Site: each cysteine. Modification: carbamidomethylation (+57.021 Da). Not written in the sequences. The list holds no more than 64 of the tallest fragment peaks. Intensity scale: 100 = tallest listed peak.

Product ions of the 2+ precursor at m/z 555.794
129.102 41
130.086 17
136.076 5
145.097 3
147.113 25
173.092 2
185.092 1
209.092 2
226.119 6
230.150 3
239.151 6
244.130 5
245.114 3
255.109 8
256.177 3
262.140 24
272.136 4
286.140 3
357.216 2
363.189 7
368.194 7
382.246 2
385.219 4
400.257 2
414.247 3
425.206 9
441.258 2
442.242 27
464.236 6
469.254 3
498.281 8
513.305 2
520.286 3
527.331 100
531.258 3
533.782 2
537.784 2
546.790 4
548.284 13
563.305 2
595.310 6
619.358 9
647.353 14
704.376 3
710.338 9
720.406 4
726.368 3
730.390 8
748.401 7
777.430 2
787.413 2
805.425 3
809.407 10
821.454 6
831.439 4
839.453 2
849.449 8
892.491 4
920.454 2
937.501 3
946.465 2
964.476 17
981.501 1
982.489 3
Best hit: DRIYVTTDK, 99%
Modified residues: none; Calculated mass: 1109.5717 Da; Bonds covered: 8 of 8; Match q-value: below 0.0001; From protein: Glucose-6-phosphate isomerase (pgi, Q8RHH5); Measured neutral mass: 1109.573 Da; Order not fixed by the main ion series: none
Assigned peaks: 129.102 -> y1-H2O, 130.086 -> y1-NH3, 136.076 -> Y immonium, 147.113 -> y1, 244.130 -> y2-H2O, 245.114 -> y2-NH3, 255.109 -> b2-NH3, 262.140 -> y2, 272.136 -> b2, 363.189 -> y3, 368.194 -> b3-NH3, 385.219 -> b3, 464.236 -> y4, 498.281 -> y8++, 520.286 -> a4, 531.258 -> b4-NH3, 546.790 -> precursor-H2O++, 548.284 -> b4, 563.305 -> y5, 619.358 -> a5, 647.353 -> b5, 720.406 -> a6, 726.368 -> y6, 730.390 -> b6-H2O, 748.401 -> b6, 821.454 -> a7, 831.439 -> b7-H2O, 839.453 -> y7, 849.449 -> b7, 946.465 -> b8-H2O, 964.476 -> b8
Probably co-isolated: ATKVDGIYDK, charge 2, m/z 555.30; its peaks: 173.092 -> b2, 400.257 -> b4, 425.206 -> y3, 595.310 -> y5, 710.338 -> y6, 809.407 -> y7, 937.501 -> y8

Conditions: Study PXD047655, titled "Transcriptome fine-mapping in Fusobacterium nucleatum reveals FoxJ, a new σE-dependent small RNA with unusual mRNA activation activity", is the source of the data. Taxonomy: Fusobacterium nucleatum subsp. nucleatum ATCC 23726. Sample details: strain: ATCC 23726; material: cells; genome: NZ_CP028109.1. Proteins were proteolysed with trypsin. Recorded with HCD fragmentation (instrument: Orbitrap Fusion).